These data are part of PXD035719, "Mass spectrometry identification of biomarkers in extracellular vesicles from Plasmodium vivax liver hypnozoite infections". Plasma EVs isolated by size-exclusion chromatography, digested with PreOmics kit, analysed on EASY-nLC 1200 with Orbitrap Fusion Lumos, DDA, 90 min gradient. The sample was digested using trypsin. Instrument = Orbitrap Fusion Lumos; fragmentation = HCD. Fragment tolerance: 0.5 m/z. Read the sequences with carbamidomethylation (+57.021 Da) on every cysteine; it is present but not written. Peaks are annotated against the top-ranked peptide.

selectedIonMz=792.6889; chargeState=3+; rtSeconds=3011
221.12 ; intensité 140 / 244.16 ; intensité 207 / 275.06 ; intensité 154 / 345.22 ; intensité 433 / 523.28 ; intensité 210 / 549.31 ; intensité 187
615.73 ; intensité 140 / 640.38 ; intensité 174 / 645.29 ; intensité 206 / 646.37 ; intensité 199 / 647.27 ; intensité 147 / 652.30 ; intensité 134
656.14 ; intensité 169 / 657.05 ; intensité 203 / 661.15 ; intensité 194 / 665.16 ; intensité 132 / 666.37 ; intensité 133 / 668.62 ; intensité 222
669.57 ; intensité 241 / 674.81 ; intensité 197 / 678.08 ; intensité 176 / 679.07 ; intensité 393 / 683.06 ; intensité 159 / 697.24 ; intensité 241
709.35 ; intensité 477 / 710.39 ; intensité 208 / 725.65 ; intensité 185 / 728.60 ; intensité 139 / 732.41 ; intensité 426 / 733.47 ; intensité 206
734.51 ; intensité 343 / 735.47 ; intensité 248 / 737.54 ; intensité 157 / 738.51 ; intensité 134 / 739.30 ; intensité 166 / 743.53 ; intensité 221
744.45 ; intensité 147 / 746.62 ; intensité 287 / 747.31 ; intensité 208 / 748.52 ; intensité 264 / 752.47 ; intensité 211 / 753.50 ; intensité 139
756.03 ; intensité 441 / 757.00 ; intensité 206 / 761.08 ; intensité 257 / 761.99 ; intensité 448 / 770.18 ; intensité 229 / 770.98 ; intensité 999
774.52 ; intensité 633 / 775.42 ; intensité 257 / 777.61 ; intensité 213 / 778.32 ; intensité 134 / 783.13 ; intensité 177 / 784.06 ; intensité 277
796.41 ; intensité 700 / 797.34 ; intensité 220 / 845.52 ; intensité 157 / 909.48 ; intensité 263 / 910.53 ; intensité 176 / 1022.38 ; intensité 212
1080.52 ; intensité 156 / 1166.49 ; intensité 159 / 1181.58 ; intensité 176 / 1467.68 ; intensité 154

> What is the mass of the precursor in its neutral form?
Using (m/z − 1.00728) × 3, the mass is 2375.045 Da.

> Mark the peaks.
523.28 (y4) | 652.30 (y5) | 709.35 (y6) | 796.41 (y7) | 909.48 (y8) | 756.03 (y14 2+) | 1022.38 (y18 2+) | 221.12 (b2) | 1080.52 (b9) | 1181.58 (b10) | 1467.68 (b13) | 734.51 (b13 2+) | 778.32 (y7-H2O) | 797.34 (y7 M+1) | 910.53 (y8 M+1)

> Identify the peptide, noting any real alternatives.
YGLSCERDVTTGQLSGESNM(ox)R
Conf.: 0.99

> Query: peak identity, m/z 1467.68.
m/z 1467.68 = b13; the first 13 residues (YGLSCERDVTTGQ), charge 1+.

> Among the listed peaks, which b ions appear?
b2, b9, b10 and b13.